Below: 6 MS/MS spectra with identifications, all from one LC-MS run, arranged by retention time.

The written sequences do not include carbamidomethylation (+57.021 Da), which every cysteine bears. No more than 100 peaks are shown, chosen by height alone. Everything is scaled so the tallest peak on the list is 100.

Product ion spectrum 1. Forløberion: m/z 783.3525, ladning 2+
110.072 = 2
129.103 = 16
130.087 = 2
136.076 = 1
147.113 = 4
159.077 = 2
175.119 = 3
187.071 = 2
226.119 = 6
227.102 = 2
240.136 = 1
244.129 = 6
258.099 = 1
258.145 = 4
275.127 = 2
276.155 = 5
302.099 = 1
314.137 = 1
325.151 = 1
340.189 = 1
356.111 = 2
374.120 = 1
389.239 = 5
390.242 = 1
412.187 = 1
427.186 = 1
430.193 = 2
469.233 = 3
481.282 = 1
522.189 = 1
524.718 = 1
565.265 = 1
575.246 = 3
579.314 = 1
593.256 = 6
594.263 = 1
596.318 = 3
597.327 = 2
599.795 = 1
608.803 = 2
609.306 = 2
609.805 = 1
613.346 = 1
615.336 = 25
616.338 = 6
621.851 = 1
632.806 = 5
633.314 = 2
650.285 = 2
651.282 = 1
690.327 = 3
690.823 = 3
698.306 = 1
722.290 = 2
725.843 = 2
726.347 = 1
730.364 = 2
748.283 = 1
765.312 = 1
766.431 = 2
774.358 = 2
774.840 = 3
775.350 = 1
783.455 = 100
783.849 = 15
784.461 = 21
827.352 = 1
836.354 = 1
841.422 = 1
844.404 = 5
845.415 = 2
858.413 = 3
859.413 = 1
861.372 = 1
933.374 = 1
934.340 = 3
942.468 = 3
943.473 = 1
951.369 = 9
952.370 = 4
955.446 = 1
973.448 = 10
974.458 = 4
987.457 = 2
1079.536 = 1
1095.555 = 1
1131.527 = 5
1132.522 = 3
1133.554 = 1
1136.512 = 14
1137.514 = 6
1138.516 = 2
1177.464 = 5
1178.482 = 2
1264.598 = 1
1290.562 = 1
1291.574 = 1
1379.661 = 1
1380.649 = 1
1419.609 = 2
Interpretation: DADKYENDPELEK (99%)
Protein match: Acireductone dioxygenase (ADI1, Q9BV57)
Organism: Homo sapiens
Explained peaks:
y1-H2O: 129.103
y1-NH3: 130.087
imm Y: 136.076
y1: 147.113
a2: 159.077
b2: 187.071
int(PE): 227.102
int(DK): 244.129
y2-H2O: 258.145
y2: 276.155
b3: 302.099
int(PEL): 340.189
y3: 389.239
y3 iso1: 390.242
b4-H2O: 412.187
b4: 430.193
int(PELE): 469.233
b9^2: 524.718
a5: 565.265
b5-H2O: 575.246
b5: 593.256
b5 iso1: 594.263
y5: 615.336
y5 iso1: 616.338
y10^2: 632.806
y10^2 iso1: 633.314
y11^2: 690.327
y11^2 iso1: 690.823
b6: 722.290
y12^2: 725.843
y12^2 iso1: 726.347
y6: 730.364
p-H2O^2: 774.358
p-NH3^2: 774.840
y7: 844.404
b8-NH3: 934.340
b8: 951.369
b8 iso1: 952.370
y8-H2O: 955.446
y8: 973.448
y8 iso1: 974.458
y9: 1136.512
y9 iso1: 1137.514
y9 iso2: 1138.516
b10: 1177.464
y10: 1264.598
b11: 1290.562
b11 iso1: 1291.574
b12: 1419.609

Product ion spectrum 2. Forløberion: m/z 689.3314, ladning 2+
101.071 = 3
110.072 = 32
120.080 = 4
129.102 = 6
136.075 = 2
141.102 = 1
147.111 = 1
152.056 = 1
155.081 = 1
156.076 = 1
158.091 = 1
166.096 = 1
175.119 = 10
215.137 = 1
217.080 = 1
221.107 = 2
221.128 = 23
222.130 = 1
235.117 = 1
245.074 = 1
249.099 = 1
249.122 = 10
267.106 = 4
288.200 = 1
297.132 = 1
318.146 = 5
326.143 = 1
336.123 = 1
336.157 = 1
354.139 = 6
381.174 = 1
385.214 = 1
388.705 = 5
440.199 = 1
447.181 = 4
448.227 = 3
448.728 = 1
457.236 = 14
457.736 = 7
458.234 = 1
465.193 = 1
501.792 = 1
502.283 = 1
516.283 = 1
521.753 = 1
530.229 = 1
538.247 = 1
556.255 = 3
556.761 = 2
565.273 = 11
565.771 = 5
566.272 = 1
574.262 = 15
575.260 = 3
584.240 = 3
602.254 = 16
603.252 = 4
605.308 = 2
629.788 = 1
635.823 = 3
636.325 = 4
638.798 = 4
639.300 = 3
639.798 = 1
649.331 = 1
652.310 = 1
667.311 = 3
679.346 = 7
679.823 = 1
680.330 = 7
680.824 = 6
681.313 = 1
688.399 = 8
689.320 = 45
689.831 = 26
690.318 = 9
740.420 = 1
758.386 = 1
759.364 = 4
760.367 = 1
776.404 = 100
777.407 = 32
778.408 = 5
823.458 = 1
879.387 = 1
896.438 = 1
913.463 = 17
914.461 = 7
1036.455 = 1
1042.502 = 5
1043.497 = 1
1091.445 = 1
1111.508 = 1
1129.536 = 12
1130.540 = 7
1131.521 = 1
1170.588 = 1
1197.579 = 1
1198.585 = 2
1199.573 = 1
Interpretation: TFSEHPYNNLR (99%)
Explained peaks:
imm H: 110.072
imm F: 120.080
imm Y: 136.075
y1-NH3: 158.091
y1: 175.119
int(SE): 217.080
a2: 221.128
a2 iso1: 222.130
int(HP): 235.117
int(EH-H2O): 249.099
b2: 249.122
int(EH): 267.106
y2: 288.200
b3-H2O: 318.146
b3: 336.157
int(SEH): 354.139
y3-NH3: 385.214
y6^2: 388.705
b4-H2O: 447.181
y7^2: 457.236
y7^2 iso1: 457.736
y7^2 iso2: 458.234
b4: 465.193
y4: 516.283
y8^2: 521.753
y9-H2O^2: 556.255
y9-H2O^2 iso1: 556.761
y9^2: 565.273
y9^2 iso1: 565.771
y9^2 iso2: 566.272
a5: 574.262
b5-H2O: 584.240
b5: 602.254
b5 iso1: 603.252
y10-H2O^2: 629.788
y10^2: 638.798
y10^2 iso1: 639.300
y10^2 iso2: 639.798
y5: 679.346
p-H2O^2: 680.330
y6-NH3: 759.364
y6-NH3 iso1: 760.367
y6: 776.404
y6 iso1: 777.407
y6 iso2: 778.408
y7-NH3: 896.438
y7: 913.463
y7 iso1: 914.461
y8: 1042.502
y8 iso1: 1043.497
y9-H2O: 1111.508
y9: 1129.536
y9 iso1: 1130.540

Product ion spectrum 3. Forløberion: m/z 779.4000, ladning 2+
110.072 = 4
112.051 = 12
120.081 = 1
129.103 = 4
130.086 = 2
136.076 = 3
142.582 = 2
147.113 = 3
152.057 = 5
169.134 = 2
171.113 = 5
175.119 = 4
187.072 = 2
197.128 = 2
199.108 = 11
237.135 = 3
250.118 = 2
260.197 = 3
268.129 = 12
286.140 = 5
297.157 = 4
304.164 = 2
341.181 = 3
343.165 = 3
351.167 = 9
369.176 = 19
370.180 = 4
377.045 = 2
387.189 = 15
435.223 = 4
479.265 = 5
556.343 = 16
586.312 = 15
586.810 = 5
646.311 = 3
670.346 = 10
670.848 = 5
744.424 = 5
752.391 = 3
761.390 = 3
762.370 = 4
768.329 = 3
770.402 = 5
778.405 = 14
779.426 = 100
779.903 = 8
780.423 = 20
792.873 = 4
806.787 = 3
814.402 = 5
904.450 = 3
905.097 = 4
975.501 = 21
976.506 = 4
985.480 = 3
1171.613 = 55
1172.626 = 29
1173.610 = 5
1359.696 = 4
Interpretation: TPSTPVACSTPAQLK (99%)
Protein match: ATPase family AAA domain-containing protein 2 (ATAD2, Q6PL18)
Organism: Homo sapiens
Explained peaks:
y1-H2O: 129.103
y1-NH3: 130.086
y1: 147.113
int(PV-CO): 169.134
a2: 171.113
int(PV): 197.128
b2: 199.108
y2: 260.197
b3-H2O: 268.129
b3: 286.140
int(PAQ): 297.157
b4-H2O: 369.176
b4-H2O iso1: 370.180
b4: 387.189
y5: 556.343
y11^2: 586.312
y11^2 iso1: 586.810
y7: 744.424
p-H2O^2: 770.402
y8: 904.450
y9: 975.501
y9 iso1: 976.506
y11: 1171.613
y11 iso1: 1172.626
y13: 1359.696

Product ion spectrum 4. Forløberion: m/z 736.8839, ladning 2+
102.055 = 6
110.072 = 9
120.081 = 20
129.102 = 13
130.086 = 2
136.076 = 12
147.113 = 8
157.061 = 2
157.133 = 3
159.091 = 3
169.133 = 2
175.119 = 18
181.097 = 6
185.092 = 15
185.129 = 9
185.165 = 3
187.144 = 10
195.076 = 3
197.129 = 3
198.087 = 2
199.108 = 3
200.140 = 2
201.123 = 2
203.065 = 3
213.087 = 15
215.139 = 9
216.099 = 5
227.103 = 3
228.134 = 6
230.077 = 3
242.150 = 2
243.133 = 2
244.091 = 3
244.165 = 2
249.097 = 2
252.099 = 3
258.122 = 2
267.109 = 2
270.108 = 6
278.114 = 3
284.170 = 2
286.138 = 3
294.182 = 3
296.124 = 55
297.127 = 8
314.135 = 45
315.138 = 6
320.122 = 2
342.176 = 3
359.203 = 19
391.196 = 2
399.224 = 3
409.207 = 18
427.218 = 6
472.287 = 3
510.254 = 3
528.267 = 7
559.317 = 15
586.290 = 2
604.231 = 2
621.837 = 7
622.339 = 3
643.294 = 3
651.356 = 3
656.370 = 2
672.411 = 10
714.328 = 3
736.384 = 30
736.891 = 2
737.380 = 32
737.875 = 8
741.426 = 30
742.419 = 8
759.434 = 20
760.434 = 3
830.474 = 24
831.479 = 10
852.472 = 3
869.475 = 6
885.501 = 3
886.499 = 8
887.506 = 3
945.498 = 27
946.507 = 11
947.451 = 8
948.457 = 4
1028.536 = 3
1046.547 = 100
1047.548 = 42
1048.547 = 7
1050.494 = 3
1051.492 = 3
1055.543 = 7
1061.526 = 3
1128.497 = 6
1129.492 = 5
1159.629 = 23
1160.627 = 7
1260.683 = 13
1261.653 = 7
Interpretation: DPTITDASLSLPSR (99%)
Protein match: Caldesmon (CALD1, Q05682)
Organism: Homo sapiens
Explained peaks:
y1: 175.119
int(PT-H2O): 181.097
a2: 185.092
int(TI-CO): 187.144
b2-H2O: 195.076
int(TI-H2O): 197.129
int(PT): 199.108
int(SL): 201.123
b2: 213.087
int(TI): 215.139
a3: 286.138
b3-H2O: 296.124
b3-H2O iso1: 297.127
b3: 314.135
b3 iso1: 315.138
y3-NH3: 342.176
y3: 359.203
a4: 399.224
b4-H2O: 409.207
b4: 427.218
y4: 472.287
b5-H2O: 510.254
b5: 528.267
y5: 559.317
y12-H2O^2: 621.837
y12-H2O^2 iso1: 622.339
b6: 643.294
b7: 714.328
y7-H2O: 741.426
y7: 759.434
y7 iso1: 760.434
y8: 830.474
y8 iso1: 831.479
y9: 945.498
y9 iso1: 946.507
y10-H2O: 1028.536
y10: 1046.547
y10 iso1: 1047.548
y10 iso2: 1048.547
y11: 1159.629
y11 iso1: 1160.627
y12: 1260.683

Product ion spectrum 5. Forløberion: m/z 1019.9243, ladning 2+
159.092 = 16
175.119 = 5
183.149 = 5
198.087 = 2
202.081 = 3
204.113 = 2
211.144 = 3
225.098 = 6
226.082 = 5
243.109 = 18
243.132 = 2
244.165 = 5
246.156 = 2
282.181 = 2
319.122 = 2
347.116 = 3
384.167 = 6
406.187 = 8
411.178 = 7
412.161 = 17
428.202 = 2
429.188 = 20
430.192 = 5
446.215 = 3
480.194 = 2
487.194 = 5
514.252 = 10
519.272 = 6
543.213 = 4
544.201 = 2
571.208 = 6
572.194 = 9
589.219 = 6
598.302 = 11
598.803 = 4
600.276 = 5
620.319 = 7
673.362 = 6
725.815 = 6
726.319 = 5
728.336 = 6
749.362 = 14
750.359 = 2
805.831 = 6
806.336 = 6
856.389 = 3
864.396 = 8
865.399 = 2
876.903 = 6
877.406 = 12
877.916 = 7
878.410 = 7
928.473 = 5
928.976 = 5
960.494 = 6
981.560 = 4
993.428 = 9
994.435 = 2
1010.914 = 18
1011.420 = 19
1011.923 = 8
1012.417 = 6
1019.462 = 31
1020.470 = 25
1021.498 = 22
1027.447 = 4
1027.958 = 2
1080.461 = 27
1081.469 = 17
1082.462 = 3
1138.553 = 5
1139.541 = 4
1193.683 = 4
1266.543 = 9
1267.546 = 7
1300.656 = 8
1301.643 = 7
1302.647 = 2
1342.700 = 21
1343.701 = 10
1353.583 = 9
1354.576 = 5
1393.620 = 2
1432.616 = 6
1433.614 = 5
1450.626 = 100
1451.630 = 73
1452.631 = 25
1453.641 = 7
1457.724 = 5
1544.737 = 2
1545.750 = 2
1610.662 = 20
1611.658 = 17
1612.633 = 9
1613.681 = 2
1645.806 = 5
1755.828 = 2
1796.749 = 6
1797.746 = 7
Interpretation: QNWCPSWSEDETLCAR (99%)
Protein match: Eukaryotic translation initiation factor 2A (EIF2A, Q9BY44)
Organism: Homo sapiens
Explained peaks:
imm W: 159.092
y1: 175.119
b2-H2O: 225.098
b2-NH3: 226.082
b2: 243.109
y2: 246.156
int(WC-CO): 319.122
int(WC): 347.116
y3: 406.187
b3-H2O: 411.178
b3-NH3: 412.161
b3: 429.188
b3 iso1: 430.192
y4: 519.272
b4-H2O: 571.208
b4-NH3: 572.194
b4: 589.219
y5: 620.319
y12^2: 725.815
y12^2 iso1: 726.319
y6: 749.362
y6 iso1: 750.359
y13^2: 805.831
y13^2 iso1: 806.336
y7: 864.396
y7 iso1: 865.399
y8: 993.428
y8 iso1: 994.435
p-H2O^2: 1010.914
p-H2O^2 iso1: 1011.420
p-H2O^2 iso2: 1011.923
p-H2O^2 iso3: 1012.417
y9: 1080.461
y9 iso1: 1081.469
y10: 1266.543
y10 iso1: 1267.546
y11: 1353.583
y11 iso1: 1354.576
y12-H2O: 1432.616
y12-H2O iso1: 1433.614
y12: 1450.626
y12 iso1: 1451.630
y12 iso2: 1452.631
y12 iso3: 1453.641
y13: 1610.662
y13 iso1: 1611.658
y14: 1796.749
y14 iso1: 1797.746

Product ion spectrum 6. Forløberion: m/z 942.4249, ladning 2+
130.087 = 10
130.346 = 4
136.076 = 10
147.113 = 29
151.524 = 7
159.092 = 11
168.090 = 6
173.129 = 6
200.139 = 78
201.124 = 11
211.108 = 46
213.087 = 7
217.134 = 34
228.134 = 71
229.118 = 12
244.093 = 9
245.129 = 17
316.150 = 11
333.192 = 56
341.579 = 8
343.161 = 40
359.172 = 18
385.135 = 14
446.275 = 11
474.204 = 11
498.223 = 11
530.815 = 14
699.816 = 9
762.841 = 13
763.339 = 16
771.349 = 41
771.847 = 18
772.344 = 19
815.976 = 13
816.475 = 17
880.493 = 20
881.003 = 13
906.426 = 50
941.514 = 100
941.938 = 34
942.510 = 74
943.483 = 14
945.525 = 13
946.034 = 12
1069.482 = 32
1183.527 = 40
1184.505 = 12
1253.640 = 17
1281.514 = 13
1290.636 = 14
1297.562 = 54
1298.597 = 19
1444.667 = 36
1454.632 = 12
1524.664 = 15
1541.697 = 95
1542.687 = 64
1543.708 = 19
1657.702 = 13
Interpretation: NLDPFNNYSDEEIWK (99%)
Protein match: ATP-binding cassette sub-family C member 2 (ABCC2, Q92887)
Organism: Homo sapiens
Explained peaks:
y1-NH3: 130.087
imm Y: 136.076
y1: 147.113
imm W: 159.092
a2: 200.139
int(LD-CO): 201.124
b2-NH3: 211.108
int(DP): 213.087
int(PF-CO): 217.134
b2: 228.134
int(LD): 229.118
int(PF): 245.129
y2: 333.192
b3: 343.161
int(PFN): 359.172
y3: 446.275
y12-NH3^2: 762.841
y12-NH3^2 iso1: 763.339
y12^2: 771.349
y12^2 iso1: 771.847
y12^2 iso2: 772.344
y7: 906.426
y8: 1069.482
y9: 1183.527
y10: 1297.562
y12-NH3: 1524.664
y12: 1541.697

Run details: Derived from Homo sapiens. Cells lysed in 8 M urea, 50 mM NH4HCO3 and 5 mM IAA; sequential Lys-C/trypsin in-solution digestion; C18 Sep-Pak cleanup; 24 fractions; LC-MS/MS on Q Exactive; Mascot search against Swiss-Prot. Recorded for this sample: run type: fraction series; strain: Hep3B; material: cells; health: hepatocellular carcinoma; method: Q Exactive, data-dependent LC-MS/MS; fraction: fraction 2. Fragmentation = HCD.